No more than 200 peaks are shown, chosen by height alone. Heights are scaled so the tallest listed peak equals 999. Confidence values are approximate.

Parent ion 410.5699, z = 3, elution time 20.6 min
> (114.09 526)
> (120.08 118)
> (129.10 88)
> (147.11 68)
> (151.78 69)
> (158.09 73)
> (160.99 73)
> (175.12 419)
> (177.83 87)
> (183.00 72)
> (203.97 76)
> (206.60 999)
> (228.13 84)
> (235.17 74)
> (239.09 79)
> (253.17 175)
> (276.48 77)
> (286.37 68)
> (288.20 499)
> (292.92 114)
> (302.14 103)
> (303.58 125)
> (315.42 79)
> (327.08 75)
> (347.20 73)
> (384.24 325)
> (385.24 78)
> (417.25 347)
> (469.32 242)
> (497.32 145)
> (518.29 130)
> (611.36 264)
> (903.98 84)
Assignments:
- y1 +R, 175.12
- y2 +I, 288.20
- y3 +E, 417.25
- y4 +T, 518.29
- b4, 384.24
- b5 +I, 497.32
- b6 +N, 611.36
- y1-NH3, 158.09
- b2-NH3, 253.17
- a5, 469.32
- b4 13C, 385.24
Peptide candidates:
1. IRGGINTTEIR, probability 99%
Modifications: none; Calculated mass: 1228.6888 Da; Error: -0.7 ppm; Intensity explained: 46%; Bonds covered: 7 of 10; Protein: 2-oxoglutarate synthase subunit KorA (PFDSM3638_03755, A0A5C0XUK6); Protein positions: 48-58; Protein's organism: Pyrococcus furiosus; Order not fixed by the main ion series: I1-G4

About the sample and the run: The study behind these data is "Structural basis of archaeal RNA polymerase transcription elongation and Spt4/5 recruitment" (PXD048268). Sample source (organism): Pyrococcus furiosus. Structure-function study of archaeal RNA polymerase and Spt4/5 in Pyrococcus furiosus. Affinity purification-mass spectrometry compared His-tagged RNA polymerase (rpoD-tagged strain) pulldowns with a His-tag-only control strain to identify interacting proteins, four replicates each. Sample details: strain: HisOnly; material: His-tag affinity eluate from cell lysate; genotype: plasmid expressing 6xHis-tag only; treatment: pulldown bait: His-tag only (control); time: 12 hours growth; medium: half-strength SME with yeast extract, peptone, pyruvate; setting: 95 °C, anaerobic. Digestion: trypsin. Measured on Q Exactive HF.